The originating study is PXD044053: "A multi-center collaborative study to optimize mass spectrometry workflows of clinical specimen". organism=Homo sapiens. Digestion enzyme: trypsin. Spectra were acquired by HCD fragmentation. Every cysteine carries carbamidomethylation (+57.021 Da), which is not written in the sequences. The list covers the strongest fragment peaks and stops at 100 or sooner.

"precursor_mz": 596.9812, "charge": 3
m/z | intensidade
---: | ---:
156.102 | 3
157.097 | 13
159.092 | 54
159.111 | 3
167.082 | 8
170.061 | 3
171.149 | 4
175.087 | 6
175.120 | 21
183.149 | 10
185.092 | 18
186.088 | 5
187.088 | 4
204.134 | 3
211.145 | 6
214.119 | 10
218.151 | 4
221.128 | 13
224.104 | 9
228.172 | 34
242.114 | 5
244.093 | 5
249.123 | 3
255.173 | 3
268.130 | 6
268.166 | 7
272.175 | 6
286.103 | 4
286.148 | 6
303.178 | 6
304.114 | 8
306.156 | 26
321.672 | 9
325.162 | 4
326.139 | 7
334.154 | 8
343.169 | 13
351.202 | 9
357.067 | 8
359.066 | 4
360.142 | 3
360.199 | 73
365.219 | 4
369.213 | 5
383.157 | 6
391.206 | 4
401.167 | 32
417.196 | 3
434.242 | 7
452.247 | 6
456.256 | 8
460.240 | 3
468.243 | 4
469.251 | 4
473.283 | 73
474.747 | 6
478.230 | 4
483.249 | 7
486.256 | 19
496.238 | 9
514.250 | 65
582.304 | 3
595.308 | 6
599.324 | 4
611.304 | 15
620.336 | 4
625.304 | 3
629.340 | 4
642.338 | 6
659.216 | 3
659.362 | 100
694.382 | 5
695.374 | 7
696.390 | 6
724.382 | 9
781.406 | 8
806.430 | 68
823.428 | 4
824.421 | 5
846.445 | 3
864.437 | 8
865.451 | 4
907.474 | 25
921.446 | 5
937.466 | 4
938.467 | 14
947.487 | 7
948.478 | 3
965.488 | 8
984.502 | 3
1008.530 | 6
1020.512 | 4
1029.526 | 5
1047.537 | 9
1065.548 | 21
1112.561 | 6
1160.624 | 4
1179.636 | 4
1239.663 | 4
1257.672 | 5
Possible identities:
#1 PSTDLPLGTTFWLGQR (firm)
Formula: C82H125N21O24; Theoretical neutral mass: 1787.9206 Da; Precursor error: +0.6 ppm; Share of listed intensity explained: 72%; Bonds covered: 14 of 15; Protein: Protein kinase C-binding protein NELL2 (NELL2, Q99435); Precursor neutral mass: 1787.922 Da
What each peak is:
y5: 659.36
y4: 473.28
y3: 360.20
y6: 806.43
b5: 514.25
W immonium: 159.09
b4: 401.17
y7: 907.47
y9: 1065.55
y1: 175.12
a5: 486.26
b2: 185.09
b6: 611.30
int. TF-CO: 221.13
a2: 157.10
y3-NH3: 343.17
int. LP-CO: 183.15
y5-NH3^2: 321.67
b7: 724.38
y9-H2O: 1047.54
b5-H2O: 496.24
b2-H2O: 167.08
b8: 781.41
y4-NH3: 456.26
int. STD: 304.11
b10-H2O: 965.49
int. FW: 334.15
int. PLG: 268.17
int. LP: 211.15
b4-H2O: 383.16
y8: 1008.53
b3-H2O: 268.13
y5-NH3: 642.34
a7: 696.39
y2-NH3: 286.15
b11-H2O: 1112.56
y2: 303.18
y11-H2O: 1257.67
int. GQ: 186.09
int. PLGT: 369.21
y11-H2O^2: 629.34
y10-H2O: 1160.62
int. STD-H2O: 286.10
int. STDL: 417.20
int. TF: 249.12
y15^2: 846.45